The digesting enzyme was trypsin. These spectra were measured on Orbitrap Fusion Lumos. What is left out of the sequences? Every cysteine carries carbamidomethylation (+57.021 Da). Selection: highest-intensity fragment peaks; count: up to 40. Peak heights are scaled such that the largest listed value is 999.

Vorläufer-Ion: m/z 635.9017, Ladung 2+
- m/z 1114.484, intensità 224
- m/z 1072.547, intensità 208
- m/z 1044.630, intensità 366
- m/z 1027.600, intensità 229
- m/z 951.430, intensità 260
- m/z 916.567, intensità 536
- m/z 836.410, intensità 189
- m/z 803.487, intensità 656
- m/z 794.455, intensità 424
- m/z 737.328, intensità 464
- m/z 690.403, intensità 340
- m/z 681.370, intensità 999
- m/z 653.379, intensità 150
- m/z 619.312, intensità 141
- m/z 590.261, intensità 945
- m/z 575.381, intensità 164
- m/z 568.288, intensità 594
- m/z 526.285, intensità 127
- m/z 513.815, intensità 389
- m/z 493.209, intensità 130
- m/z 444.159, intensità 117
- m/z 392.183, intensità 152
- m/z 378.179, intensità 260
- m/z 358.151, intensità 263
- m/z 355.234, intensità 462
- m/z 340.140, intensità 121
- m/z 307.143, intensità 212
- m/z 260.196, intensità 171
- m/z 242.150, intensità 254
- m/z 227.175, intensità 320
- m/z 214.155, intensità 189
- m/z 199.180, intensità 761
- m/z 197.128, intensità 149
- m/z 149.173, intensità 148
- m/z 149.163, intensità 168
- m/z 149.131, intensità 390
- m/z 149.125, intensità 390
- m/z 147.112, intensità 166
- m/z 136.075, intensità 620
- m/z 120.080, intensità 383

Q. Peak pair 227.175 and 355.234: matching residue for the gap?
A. That is a gap of 128.059, so it matches glutamine (Q) (residue mass 128.059).

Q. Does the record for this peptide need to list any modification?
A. No modification to report.

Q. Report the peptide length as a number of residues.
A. It contains 11 residues.

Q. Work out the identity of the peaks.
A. 147.112: y1 +K, 260.196: y2 +L, 575.381: y5 +TTL, 690.403: y6 +D, 803.487: y7 +I, 916.567: y8 +I, 1044.630: y9 +Q, 227.175: b2 +LL, 355.234: b3 +Q, 1027.600: y9-NH3, 513.815: y9-H2O++, 199.180: a2

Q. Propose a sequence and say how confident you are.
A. LLQIIDTTLLK, probability 99%
Likely co-fragmented peptide: HGYPLIIYDVFPDACK/3 at m/z 636.65, with 307.143: y2, 358.151: b3, 378.179: y3, 493.209: y4, 568.288: b5, 590.261: y5, 681.370: b6, 737.328: y6, 794.455: b7, 1072.547: b9, 1114.484: y9